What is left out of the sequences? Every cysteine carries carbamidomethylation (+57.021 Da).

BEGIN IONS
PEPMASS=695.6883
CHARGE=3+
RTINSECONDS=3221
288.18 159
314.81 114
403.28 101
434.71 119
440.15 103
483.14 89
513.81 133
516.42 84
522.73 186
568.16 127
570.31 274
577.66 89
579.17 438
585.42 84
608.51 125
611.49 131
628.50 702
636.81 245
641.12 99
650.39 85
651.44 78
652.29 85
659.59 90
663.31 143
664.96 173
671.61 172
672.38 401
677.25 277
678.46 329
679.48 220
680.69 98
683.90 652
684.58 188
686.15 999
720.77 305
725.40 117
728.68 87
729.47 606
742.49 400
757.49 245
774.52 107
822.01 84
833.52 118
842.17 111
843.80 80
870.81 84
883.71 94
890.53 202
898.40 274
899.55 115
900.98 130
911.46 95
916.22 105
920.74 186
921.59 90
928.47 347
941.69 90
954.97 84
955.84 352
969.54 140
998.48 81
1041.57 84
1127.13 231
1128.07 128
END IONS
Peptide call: DRLPFQWTIDANPQDIR (high, 99%)
Calculated monoisotopic mass: 2084.0439 Da | Matched intensity: 33% | Cleavages seen: 9 of 16 | Residues the ladder does not order: D1-Q6, W7-T8, P13-Q14
Fragment ions:
288.18 y2
403.28 y3
522.73 b8 2+
579.17 b9 2+
611.49 b5-H2O or y5-NH3
628.50 y5
636.81 b10 2+
664.96 y11 2+
672.38 b11 2+
725.40 y6-NH3
742.49 y6
757.49 b6
842.17 b14 2+ or y14-H2O 2+
928.47 y8
955.84 b16 2+
1041.57 y9

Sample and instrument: The sample was sourced from Verticillium longisporum. Sample conditions: strain: Vl43; material: culture supernatant (exoproteome); medium: simulated xylem medium; time: 4 days in test medium after 4 days pre-culture. Cleavage enzyme: trypsin. The instrument in this experiment was LTQ Orbitrap Velos; ions were fragmented by CID. Fragment m/z values are accurate only to about 0.5.